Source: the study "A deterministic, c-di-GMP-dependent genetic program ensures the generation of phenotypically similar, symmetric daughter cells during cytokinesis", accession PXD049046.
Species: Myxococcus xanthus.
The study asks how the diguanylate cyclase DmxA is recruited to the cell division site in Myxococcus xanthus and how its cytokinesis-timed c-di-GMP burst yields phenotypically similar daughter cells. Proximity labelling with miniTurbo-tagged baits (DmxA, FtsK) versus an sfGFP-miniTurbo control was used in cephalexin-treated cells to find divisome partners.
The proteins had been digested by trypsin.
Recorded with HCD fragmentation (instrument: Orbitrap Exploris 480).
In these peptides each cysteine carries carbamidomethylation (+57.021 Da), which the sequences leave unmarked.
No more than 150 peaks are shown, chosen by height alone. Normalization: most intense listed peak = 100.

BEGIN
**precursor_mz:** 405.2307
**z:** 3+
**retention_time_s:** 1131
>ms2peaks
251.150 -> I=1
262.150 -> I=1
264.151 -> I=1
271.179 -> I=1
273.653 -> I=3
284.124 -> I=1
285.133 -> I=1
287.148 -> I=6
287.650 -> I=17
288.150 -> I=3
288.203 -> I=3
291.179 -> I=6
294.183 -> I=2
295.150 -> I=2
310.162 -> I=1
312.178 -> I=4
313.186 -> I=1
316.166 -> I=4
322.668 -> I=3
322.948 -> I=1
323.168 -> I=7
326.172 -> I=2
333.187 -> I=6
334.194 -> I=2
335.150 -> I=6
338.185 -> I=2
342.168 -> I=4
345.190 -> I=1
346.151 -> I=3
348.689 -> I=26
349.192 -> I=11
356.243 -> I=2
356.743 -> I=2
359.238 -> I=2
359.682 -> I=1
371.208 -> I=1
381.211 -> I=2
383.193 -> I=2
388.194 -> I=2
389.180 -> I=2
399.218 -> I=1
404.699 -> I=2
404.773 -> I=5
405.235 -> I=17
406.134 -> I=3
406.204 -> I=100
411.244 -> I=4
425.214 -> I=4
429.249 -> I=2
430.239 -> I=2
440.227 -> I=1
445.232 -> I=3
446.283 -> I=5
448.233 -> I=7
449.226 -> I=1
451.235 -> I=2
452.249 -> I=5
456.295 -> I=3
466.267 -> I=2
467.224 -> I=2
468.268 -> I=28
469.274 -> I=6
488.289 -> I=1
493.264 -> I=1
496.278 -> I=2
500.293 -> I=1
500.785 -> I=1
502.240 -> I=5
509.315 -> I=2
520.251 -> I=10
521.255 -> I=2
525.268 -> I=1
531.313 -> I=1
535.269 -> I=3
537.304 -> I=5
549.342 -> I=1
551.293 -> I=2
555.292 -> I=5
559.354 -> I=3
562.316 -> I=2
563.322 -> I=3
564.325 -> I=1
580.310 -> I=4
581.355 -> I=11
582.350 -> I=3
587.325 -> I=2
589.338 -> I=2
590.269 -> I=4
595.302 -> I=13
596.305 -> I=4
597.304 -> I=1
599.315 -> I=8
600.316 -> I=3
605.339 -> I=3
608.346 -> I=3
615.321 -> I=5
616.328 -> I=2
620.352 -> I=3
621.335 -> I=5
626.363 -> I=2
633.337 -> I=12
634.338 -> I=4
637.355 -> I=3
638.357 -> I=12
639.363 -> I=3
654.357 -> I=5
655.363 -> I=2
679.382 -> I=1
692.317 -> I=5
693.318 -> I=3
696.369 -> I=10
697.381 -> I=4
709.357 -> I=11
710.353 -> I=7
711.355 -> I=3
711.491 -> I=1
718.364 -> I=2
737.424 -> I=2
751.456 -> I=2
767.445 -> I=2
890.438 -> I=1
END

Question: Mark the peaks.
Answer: 291.179 (y(5) 2+); 295.150 (y(2)-NH3); 312.178 (y(2)); 326.172 (PEV internal); 346.151 (b(3)-H2O); 383.193 (PEVG internal); 405.235 (prec 3+); 411.244 (y(3)); 468.268 (y(4)); 469.274 (y(4) 13C); 496.278 (PEVGI internal); 502.240 (b(5)-H2O); 520.251 (b(5)); 521.255 (b(5) 13C); 581.355 (y(5)); 605.339 (a(6)); 615.321 (b(6)-H2O); 616.328 (b(6)-H2O 13C); 633.337 (b(6)); 634.338 (b(6) 13C); 751.456 (y(7))

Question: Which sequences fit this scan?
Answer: HPEVGILGVHR, near certain